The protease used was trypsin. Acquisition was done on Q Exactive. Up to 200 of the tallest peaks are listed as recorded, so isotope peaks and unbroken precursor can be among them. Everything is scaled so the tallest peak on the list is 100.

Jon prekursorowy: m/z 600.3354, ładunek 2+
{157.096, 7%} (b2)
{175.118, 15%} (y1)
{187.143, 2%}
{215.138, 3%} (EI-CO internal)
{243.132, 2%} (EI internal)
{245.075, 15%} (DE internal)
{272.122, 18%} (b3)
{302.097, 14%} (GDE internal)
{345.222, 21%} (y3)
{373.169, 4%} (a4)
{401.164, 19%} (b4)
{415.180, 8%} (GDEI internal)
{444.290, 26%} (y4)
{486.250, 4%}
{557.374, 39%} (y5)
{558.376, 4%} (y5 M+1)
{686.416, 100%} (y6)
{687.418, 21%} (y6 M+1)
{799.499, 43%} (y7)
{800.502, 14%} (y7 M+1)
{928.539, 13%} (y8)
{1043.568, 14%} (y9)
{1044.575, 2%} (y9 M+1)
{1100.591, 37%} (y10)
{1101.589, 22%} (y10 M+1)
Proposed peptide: VGDEIEIVGIR [0.99]
Mods: none; Formula: C52H90N14O18; Mass error: +0.4 ppm; Share of listed intensity explained: 99%; Bond coverage: 9 of 10; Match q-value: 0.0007; Observed mass: 1198.656 Da